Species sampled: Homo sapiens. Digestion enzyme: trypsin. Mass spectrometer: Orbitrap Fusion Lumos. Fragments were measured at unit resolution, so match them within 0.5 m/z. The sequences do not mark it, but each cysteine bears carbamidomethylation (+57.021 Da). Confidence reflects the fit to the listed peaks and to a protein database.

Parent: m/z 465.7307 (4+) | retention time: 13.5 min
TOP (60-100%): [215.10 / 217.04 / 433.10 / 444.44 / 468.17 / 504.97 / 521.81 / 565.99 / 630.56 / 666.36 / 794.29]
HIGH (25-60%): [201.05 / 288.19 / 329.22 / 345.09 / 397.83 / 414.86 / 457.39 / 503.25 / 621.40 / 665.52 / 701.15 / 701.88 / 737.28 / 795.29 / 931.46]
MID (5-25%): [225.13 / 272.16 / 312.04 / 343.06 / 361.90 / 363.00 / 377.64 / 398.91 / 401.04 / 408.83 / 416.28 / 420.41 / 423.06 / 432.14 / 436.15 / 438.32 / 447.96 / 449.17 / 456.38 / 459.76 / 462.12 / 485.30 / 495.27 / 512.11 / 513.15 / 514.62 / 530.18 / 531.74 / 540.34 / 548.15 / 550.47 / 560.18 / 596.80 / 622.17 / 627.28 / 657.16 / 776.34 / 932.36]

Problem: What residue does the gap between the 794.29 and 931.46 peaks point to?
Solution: The gap equals 137.17 and corresponds to histidine (H), which has a residue mass of 137.06.

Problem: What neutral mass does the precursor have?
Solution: The m/z less the proton mass (1.00728), all multiplied by 4, is 1858.894 Da.

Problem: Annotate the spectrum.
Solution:
  345.09 y(3)+ +VAR
  416.28 y(4)+ +A
  503.25 y(5)+ +S
  737.28 y(7)+ +PH
  794.29 y(8)+ +G
  397.83 y(8)++
  931.46 y(9)+ +H
  565.99 y(11)++ +AQ
  377.64 y(11)+++
  630.56 y(12)++ +E
  665.52 y(13)++ +A
  444.44 y(13)+++
  701.15 y(14)++ +A
  468.17 y(14)+++
  776.34 y(8)-H2O+
  312.04 b(3)-H2O+
  512.11 b(5)-H2O+
  215.10 a(2)+
  530.18 b(5)+ or y(10)++
  795.29 y(8)+ isotope
  932.36 y(9)+ isotope

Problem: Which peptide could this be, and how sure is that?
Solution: {"ELSEAAEAQHGPHSAVAR": "99%"}

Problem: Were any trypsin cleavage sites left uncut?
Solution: No missed sites.

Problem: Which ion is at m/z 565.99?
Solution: m/z 565.99 = y(11)++; the last 11 residues (AQHGPHSAVAR), charge 2+.

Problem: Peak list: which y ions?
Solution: y3, y4, y5, y7, y8, y9, y11, y12, y13 and y14.

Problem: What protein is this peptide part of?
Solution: Syntaxin-11 (STX11, O75558), residues 109 to 126.